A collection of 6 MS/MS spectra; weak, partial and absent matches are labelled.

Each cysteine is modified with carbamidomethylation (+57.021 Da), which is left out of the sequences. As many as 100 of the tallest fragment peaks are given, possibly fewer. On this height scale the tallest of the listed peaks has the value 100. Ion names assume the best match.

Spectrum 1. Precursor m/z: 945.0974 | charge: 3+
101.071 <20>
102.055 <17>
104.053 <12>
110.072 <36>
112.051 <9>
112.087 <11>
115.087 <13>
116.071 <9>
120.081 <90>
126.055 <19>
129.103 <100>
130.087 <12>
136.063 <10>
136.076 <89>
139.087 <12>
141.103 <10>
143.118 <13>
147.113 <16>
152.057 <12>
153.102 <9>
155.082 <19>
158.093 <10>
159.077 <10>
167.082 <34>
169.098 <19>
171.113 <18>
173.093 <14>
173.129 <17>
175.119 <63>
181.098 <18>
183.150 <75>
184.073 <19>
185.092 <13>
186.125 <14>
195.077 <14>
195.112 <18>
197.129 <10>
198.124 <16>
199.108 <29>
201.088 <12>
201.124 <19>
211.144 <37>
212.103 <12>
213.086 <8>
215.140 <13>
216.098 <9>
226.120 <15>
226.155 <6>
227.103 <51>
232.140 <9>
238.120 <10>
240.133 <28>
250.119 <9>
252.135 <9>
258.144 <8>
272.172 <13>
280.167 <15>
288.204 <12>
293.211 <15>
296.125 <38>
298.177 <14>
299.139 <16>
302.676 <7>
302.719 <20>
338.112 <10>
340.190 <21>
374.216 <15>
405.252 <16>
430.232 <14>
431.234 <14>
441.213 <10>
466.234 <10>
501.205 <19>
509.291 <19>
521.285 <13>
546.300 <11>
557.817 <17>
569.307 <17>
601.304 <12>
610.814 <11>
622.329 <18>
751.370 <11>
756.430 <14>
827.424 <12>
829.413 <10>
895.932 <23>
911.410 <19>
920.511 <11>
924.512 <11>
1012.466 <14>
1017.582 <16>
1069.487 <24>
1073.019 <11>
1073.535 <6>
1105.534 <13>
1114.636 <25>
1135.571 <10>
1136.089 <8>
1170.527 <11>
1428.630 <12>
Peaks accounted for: Q immonium = 101.071, E immonium = 102.055, R-NH3 immonium = 112.087, F immonium = 120.081, Y immonium = 136.076, y1-NH3 = 158.093, y1 = 175.119, b2-H3PO4 = 198.124, int PIS-H2O = 280.167, int PIS = 298.177, y3 = 374.216, b5-H3PO4 = 441.213, y4 = 521.285, b6-H3PO4 = 569.307, y5 = 622.329, y6 = 751.370, y7 = 911.410, y8 = 1012.466, y9 = 1069.487, y10 = 1170.527, y13 = 1428.630
Top candidate: KS(+79.97)GEGKPISIYYGSNTGTCETFAQR as its M+2 isotope (55%); KSGEGKPISIY(+79.97)YGSNTGTCETFAQR as its M+2 isotope (20%); KSGEGKPISIYY(+79.97)GSNTGTCETFAQR as its M+2 isotope (15%); KSGEGKPIS(+79.97)IYYGSNTGTCETFAQR as its M+2 isotope (5%)
Too few site-determining ions to place the modification firmly.
Precursor neutral mass: 2832.270 Da (M+2 peak)

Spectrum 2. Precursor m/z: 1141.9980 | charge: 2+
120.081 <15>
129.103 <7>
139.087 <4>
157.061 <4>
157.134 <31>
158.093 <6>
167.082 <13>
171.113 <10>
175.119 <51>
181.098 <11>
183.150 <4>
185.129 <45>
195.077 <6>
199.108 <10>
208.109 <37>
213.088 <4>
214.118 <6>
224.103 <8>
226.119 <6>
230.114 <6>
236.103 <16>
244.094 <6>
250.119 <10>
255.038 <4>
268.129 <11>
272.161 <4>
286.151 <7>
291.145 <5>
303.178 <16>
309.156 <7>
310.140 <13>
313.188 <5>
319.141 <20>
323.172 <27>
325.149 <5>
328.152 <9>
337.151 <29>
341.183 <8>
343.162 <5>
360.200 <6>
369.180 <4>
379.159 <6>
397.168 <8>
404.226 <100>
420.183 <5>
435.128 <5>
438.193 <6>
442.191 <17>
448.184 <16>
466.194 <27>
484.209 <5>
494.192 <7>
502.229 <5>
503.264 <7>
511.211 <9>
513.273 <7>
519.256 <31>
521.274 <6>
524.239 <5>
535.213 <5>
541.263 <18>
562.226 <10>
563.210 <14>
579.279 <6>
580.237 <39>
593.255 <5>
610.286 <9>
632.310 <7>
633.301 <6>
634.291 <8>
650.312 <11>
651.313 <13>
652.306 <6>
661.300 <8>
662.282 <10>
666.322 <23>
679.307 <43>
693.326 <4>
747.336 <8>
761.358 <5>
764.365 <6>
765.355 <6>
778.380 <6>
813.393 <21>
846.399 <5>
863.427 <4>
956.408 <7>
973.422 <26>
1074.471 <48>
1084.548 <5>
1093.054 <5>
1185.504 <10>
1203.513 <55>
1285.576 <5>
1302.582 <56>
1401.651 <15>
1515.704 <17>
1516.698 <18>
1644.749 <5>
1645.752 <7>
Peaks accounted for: F immonium = 120.081, a2 = 157.134, y1-NH3 = 158.093, int PT-CO = 171.113, y1 = 175.119, int PT-H2O = 181.098, b2 = 185.129, int PT = 199.108, int NV = 214.118, int TQ = 230.114, int EN = 244.094, int SS(+79.97) = 255.038, b3 = 272.161, y2-NH3 = 286.151, y2 = 303.178, int PTE-H2O = 310.140, int NVV = 313.188, int ENV-H2O = 325.149, int PTE = 328.152, b4-H3PO4 = 341.183, int ENV = 343.162, y3 = 404.226, int PTEN = 442.191, y4-NH3 = 502.229, y4 = 519.256, int PTENV = 541.263, y9-H2O++ = 593.255, y5 = 666.322, y6 = 813.393, y7 = 973.422, y8 = 1074.471, y9-H2O = 1185.504, y9 = 1203.513, y10 = 1302.582, y11 = 1401.651, y12 = 1515.704, y12 isotope = 1516.698, y13 = 1644.749, y13 isotope = 1645.752
Top candidate: LASS(+79.97)PTENVVETCFFDTQR as its M+2 isotope (90%); LASSPT(+79.97)ENVVETCFFDTQR as its M+2 isotope (10%)
Too few site-determining ions to place the modification firmly.
Precursor neutral mass: 2281.981 Da (M+2 peak)
Order taken from the database: L1-A2, S4-T6

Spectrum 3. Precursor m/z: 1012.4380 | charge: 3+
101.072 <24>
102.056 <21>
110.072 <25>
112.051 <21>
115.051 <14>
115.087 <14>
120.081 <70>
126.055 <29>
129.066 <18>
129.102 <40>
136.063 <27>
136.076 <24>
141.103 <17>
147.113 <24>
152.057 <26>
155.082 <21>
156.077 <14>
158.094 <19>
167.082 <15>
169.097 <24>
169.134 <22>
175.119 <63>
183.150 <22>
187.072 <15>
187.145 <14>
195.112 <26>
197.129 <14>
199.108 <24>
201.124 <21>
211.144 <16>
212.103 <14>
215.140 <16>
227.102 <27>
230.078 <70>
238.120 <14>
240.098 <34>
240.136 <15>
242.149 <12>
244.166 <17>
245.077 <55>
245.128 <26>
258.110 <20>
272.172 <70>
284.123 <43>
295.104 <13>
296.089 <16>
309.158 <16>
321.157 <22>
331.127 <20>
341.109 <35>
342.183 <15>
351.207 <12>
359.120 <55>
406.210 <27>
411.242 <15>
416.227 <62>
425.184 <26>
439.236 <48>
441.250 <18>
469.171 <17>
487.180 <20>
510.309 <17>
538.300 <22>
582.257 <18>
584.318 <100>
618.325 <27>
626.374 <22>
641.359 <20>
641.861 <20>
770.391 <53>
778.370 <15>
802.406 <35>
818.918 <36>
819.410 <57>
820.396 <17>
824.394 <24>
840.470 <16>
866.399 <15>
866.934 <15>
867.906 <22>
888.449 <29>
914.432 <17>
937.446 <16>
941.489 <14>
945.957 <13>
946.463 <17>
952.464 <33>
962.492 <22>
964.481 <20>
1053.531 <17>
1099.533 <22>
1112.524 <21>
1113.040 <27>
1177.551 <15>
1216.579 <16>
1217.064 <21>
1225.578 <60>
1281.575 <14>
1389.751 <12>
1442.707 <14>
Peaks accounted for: Q immonium = 101.072, E immonium = 102.056, H immonium = 110.072, b2 = 115.051, F immonium = 120.081, y1-NH3 = 158.094, y1 = 175.119, b3 = 230.078, y2 = 272.172, int PEG = 284.123, a4 = 331.127, b4-H2O = 341.109, b4 = 359.120, b5-H2O = 469.171, b5 = 487.180, y5 = 626.374, y16-H3PO4++ = 802.406, y18-H3PO4++ = 888.449, y19-H3PO4++ = 945.957, y19-H3PO4++ isotope = 946.463, y22-H3PO4++ = 1112.524, y24-H3PO4++ = 1225.578
Top candidate: GGDEQPEGFEDATPTTSGPSSGHS(+79.97)PTRPR as its M+1 isotope (25%); GGDEQPEGFEDATPTTS(+79.97)GPSSGHSPTRPR as its M+1 isotope (20%); GGDEQPEGFEDATPT(+79.97)TSGPSSGHSPTRPR as its M+1 isotope (15%); GGDEQPEGFEDATPTT(+79.97)SGPSSGHSPTRPR as its M+1 isotope (15%)
Too few site-determining ions to place the modification firmly.
Precursor neutral mass: 3034.292 Da (M+1 peak)

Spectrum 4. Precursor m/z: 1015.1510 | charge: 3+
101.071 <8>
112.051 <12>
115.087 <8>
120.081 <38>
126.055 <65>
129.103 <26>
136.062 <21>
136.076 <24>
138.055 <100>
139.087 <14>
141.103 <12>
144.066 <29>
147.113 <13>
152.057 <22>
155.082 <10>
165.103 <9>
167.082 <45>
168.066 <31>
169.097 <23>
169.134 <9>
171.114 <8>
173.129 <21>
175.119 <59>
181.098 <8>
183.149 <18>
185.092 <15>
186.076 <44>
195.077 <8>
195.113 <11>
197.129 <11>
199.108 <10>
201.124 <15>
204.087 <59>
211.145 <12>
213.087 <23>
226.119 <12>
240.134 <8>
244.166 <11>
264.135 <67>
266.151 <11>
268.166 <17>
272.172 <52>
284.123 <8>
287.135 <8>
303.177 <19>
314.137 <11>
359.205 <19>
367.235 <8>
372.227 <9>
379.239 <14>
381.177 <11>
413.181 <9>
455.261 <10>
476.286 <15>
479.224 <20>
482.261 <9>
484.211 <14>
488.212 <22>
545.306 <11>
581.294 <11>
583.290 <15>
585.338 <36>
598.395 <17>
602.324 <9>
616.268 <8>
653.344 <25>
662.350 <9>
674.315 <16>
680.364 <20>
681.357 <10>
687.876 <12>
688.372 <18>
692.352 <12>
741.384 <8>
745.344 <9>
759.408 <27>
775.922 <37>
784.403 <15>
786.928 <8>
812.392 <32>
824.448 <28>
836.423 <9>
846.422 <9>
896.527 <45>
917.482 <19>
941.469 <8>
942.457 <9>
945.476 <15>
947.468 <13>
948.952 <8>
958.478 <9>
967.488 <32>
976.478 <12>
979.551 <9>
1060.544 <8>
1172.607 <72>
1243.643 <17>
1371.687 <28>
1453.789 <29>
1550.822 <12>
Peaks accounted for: y1 = 175.119, a2 = 185.092, b2-H2O = 195.077, y3++ = 195.113, b2 = 213.087, b3 = 314.137, b6 = 581.294, y5 = 585.338, b7-H2O = 662.350, b7 = 680.364, b8-H2O = 759.408, b9-H2O = 846.422, y8 = 896.527, y9-H3PO4 = 979.551
Top candidate: DPTPAVVPSNNAVPIPSGT(+79.97)AT(+79.97)PTLPVVDR as its M+1 isotope (15%); DPTPAVVPSNNAVPIPS(+79.97)GTAT(+79.97)PTLPVVDR as its M+1 isotope (10%); DPTPAVVPS(+79.97)NN(+0.98)AVPIPS(+79.97)GTATPTLPVVDR (10%); DPTPAVVPS(+79.97)NNAVPIPSGTAT(+79.97)PTLPVVDR as its M+1 isotope (10%)
Precursor neutral mass: 3042.431 Da (M+1 peak)

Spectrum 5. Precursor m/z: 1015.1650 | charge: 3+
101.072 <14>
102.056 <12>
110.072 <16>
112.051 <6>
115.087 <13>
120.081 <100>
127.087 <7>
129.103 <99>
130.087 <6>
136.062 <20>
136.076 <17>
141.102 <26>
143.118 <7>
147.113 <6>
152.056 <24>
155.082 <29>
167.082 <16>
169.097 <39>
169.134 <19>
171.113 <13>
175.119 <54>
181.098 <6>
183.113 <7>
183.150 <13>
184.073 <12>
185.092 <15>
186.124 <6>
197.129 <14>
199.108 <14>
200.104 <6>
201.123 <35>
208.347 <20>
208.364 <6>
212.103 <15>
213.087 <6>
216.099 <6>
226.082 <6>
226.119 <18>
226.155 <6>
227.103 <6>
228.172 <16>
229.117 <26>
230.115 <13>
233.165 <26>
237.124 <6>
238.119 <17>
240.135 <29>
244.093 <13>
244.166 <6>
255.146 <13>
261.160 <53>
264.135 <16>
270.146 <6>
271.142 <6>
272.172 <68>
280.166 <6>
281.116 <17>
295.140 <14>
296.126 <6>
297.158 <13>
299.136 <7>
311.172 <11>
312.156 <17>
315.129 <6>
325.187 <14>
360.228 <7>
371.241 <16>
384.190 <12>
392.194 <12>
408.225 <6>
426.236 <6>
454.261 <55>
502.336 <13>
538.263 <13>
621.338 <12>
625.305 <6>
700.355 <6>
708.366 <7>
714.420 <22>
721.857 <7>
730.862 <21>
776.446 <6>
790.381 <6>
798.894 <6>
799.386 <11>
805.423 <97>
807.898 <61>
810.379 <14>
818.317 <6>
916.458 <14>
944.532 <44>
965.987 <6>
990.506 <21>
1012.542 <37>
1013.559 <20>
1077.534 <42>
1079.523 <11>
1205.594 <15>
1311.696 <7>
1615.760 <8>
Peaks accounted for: Q immonium = 101.072, F immonium = 120.081, Y immonium = 136.076, y1 = 175.119, y3++ = 186.124, int PGG = 212.103, a2 = 233.165, y2-NH3 = 255.146, b2 = 261.160, y2 = 272.172, y5++ = 311.172, int PGGL = 325.187, b3 = 360.228, y3 = 371.241, int PGTQ = 384.190, int PGGLT = 426.236, int PGPGTQ = 538.263, y5 = 621.338, y6 = 708.366, y14-H2O++ = 721.857, y14++ = 730.862, y16-H2O++ = 798.894, y16-NH3++ = 799.386, y7 = 805.423, y16++ = 807.898, y8-NH3 = 916.458, y9 = 990.506, y10 = 1077.534, y11 = 1205.594
Top candidate: LFVKPGGLTSS(+79.97)PYPGPGTQSGQPSSYVPR as its M+2 isotope (40%); LFVKPGGLTS(+79.97)SPYPGPGTQSGQPSSYVPR as its M+2 isotope (20%); LFVKPGGLT(+79.97)SSPYPGPGTQSGQPSSYVPR as its M+2 isotope (15%); LFVKPGGLTSSPY(+79.97)PGPGTQSGQPSSYVPR as its M+2 isotope (15%)
Too few site-determining ions to place the modification firmly.
Precursor neutral mass: 3042.473 Da (M+2 peak)

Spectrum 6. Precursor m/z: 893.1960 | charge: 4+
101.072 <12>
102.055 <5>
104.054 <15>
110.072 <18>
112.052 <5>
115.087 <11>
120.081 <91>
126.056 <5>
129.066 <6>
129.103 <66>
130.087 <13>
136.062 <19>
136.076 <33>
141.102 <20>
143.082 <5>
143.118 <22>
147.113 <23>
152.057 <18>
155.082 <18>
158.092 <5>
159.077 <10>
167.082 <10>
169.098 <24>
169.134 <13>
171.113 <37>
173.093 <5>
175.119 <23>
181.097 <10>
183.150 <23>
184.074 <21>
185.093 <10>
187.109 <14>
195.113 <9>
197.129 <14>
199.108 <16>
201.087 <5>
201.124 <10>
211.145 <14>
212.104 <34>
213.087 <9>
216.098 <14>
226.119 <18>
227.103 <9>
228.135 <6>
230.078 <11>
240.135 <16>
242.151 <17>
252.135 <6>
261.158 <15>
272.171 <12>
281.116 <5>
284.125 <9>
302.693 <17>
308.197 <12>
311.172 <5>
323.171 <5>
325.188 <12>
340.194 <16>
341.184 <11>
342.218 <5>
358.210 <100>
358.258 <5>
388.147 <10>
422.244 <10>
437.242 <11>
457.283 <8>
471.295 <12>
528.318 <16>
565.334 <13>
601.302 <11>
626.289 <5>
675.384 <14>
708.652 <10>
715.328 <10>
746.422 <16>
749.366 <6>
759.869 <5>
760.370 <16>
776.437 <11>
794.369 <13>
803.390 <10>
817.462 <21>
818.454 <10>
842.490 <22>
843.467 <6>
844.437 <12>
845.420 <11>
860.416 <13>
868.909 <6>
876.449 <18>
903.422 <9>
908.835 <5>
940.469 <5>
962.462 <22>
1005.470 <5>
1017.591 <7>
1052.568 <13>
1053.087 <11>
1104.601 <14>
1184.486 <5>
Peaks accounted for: E immonium = 102.055, M immonium = 104.054, F immonium = 120.081, y1-H2O = 129.103, y1-NH3 = 130.087, a2 = 143.118, y1 = 147.113, b2 = 171.113, b3 = 242.151, y2 = 261.158, int PPI = 308.197, int LPN = 325.188, y3-NH3 = 341.184, y3 = 358.210, int SAND = 388.147, int PPIE = 437.242, y4 = 471.295, y5 = 528.318, int PPIEK = 565.334, y6 = 675.384, y7 = 746.422, y8 = 817.462, y19++ = 940.469, y10 = 1017.591, y11 = 1104.601
Top candidate: GLAPPIEKPPT(+79.97)PPPSEASMSANDVSSLAAFGLPNK as its M+2 isotope (80%); GLAPPIEKPPTPPPS(+79.97)EASMSANDVSSLAAFGLPNK as its M+2 isotope (5%)
Too few site-determining ions to place the modification firmly.
Precursor neutral mass: 3568.755 Da (M+2 peak)

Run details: Sample from Neurospora crassa. Peptides were generated by digestion with trypsin. Spectra were acquired on Q Exactive.